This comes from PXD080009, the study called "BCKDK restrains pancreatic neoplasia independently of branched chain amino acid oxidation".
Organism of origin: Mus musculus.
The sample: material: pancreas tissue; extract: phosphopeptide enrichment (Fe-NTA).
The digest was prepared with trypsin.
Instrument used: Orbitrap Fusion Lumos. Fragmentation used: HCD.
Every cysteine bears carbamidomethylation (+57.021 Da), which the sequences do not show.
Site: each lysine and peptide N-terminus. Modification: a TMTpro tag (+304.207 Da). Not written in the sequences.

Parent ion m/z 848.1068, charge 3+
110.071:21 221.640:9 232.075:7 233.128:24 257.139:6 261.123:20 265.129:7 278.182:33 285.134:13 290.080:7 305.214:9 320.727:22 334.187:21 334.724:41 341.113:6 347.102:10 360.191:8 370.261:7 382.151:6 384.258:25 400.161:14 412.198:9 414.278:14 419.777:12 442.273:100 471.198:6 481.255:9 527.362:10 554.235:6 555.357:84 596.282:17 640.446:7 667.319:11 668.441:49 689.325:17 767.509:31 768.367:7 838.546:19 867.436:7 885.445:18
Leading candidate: HIIVACEGNPYVPVHFDATV
Confidence: 90%
Precursor mass error: -1.0 ppm
Intensity explained: 91%
Bonds covered: 7 of 19
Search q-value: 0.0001
Neutral mass: 2541.299 Da
Residues the ladder does not order: C6-V12, P13-V14, H15-V20
Annotated peaks:
ion	m/z
immonium H	110.071
b1++	221.640
int AC	232.075
int PY-CO	233.128
int HF-CO	257.139
int PY	261.123
b2++	278.182
int HF	285.134
int CE	290.080
tag ion	305.214
int PVH	334.187
b3++	334.724
int CEG	347.102
int PYV	360.191
b4++	384.258
int HFD	400.161
a1+	414.278
b5++	419.777
b1+	442.273
int HFDA	471.198
int PVHF	481.255
a2+	527.362
b2+	555.357
int PVHFD	596.282
a3+	640.446
int PVHFDA	667.319
b3+	668.441
y6+	689.325
b4+	767.509
b5+	838.546
y8-H2O+	867.436
y8+	885.445